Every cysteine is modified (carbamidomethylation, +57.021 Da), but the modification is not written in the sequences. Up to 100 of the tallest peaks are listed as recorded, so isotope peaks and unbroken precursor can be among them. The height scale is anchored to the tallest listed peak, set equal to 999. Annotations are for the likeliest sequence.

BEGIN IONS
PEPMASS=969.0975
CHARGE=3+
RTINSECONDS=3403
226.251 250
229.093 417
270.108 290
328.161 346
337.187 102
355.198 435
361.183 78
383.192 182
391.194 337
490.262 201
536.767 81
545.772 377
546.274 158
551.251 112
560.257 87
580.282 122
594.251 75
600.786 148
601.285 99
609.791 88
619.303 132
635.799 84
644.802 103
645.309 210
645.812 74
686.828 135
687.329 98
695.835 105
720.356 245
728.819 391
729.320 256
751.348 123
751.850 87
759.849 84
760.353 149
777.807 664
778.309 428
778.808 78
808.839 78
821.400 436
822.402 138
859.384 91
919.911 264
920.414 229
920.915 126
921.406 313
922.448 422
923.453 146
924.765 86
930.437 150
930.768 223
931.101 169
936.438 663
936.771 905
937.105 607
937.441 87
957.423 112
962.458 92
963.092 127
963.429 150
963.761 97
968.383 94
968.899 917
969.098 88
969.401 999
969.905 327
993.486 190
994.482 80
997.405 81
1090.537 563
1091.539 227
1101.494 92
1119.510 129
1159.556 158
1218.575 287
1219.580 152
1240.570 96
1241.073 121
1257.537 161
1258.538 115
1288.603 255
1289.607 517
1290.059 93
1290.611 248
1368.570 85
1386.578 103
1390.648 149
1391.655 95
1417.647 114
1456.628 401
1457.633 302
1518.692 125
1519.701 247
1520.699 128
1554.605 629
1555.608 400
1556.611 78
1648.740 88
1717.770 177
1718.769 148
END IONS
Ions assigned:
229.093	b2
328.161	b3
391.194	y3
490.262	y4
536.767	y10-H2O++
545.772	y10++
546.274	y10++ M+1
551.251	b10-H2O++
560.257	b10++
580.282	y11-H3PO4++
594.251	internal-PEHET
600.786	b11-H2O++
601.285	internal-PATTTE
609.791	b11++
619.303	y5
644.802	y12-H3PO4++
645.309	b12++
645.812	b12++ M+1
686.828	b13-H2O++
687.329	b13-H2O++ M+1
695.835	b13++
720.356	y6
751.348	b14-H2O++
751.850	b14-H2O++ M+1
759.849	y14-H3PO4++
760.353	b14++
808.839	y14++
821.400	y7
822.402	y7 M+1
859.384	b16-H3PO4++
921.406	b8
922.448	y8
923.453	y8 M+1
936.438	p-H3PO4+++
936.771	p-H3PO4+++ M+1
937.105	p-H3PO4+++ M+2
937.441	p-H3PO4+++ M+3
963.092	p-H2O+++
963.429	p-H2O+++ M+1
963.761	p-H2O+++ M+2
969.098	p+++
993.486	y9
994.482	y9 M+1
1090.537	y10
1091.539	y10 M+1
1101.494	b10-H2O
1119.510	b10
1159.556	y11-H3PO4
1218.575	b11
1219.580	b11 M+1
1240.570	y23-H3PO4++
1241.073	y23-H3PO4++ M+1
1257.537	y11
1258.538	y11 M+1
1288.603	y12-H3PO4
1289.607	b12
1290.611	b12 M+1
1368.570	y12-H2O
1386.578	y12
1390.648	b13
1391.655	b13 M+1
1417.647	y13-H3PO4
1518.692	y14-H3PO4
1519.701	b14
1520.699	b14 M+1
1648.740	b15
1717.770	b16-H3PO4
1718.769	b16-H3PO4 M+1
Possible peptides:
#1 NNVPEHETPTVATEES[Phospho]PATTTEVTDR (confidence 0.99)
Formula: C116H186N33O52P
Theoretical neutral mass: 2904.2662 Da
Cleavages seen: 17 of 25
Precursor neutral mass: 2904.271 Da
Order not shown by the fragments: P4-T8, P9-T10, T24-R26

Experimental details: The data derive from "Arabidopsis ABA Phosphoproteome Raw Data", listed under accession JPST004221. Species: Arabidopsis thaliana. Sample details: strain: Col-0; genotype: wild type; material: root; treatment: abscisic acid (ABA); dose: 50 µM; time: 0 min; extract: phosphopeptide enrichment (HAMMOC). Protease: trypsin. The spectra come from Q Exactive, and fragmentation was by HCD.